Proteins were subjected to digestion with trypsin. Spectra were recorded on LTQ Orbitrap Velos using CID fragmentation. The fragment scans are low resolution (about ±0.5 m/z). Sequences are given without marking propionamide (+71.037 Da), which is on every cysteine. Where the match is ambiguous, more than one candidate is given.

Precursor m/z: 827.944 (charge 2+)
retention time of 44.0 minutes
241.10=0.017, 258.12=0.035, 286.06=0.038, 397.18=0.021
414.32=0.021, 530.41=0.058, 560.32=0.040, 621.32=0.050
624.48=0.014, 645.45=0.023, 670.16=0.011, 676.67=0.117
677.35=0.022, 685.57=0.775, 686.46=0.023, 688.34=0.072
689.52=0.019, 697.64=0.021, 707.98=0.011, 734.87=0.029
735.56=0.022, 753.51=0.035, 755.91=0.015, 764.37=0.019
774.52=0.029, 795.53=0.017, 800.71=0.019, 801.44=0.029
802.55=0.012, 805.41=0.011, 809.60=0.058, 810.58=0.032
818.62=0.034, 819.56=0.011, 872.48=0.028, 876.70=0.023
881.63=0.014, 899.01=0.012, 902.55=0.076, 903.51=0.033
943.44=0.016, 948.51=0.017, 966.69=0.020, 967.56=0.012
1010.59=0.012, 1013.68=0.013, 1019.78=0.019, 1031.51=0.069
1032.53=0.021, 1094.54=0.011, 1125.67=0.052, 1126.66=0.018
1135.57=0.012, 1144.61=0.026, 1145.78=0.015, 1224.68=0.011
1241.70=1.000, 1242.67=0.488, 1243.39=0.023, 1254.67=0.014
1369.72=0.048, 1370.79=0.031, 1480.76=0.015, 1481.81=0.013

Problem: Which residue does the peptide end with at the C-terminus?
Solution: The residue is arginine (R).

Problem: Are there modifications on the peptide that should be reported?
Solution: None to report.

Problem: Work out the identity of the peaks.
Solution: y4 (530.41) | y5 (645.45) | y6 (774.52) | y7 (902.55) | y8 (1031.51) | y9 (1144.61) | y10 (1241.70) | y10++ (621.32) | y11 (1369.72) | y11++ (685.57) | y12++ (734.87) | b3 (414.32) | b6 (753.51) | b8 (1010.59) | b9 (1125.67) | b10 (1254.67) | y11-H2O++ (676.67) | b3-NH3 (397.18) | b6-H2O (735.56) | a2 (258.12) | y7 isotope (903.51) | y8 isotope (1032.53) | y9 isotope (1145.78) | y10 isotope (1242.67) | y11 isotope (1370.79)

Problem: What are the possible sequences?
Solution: WVKPIEQEDEILR
P(correct): 99%

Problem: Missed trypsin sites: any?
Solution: Count: 0.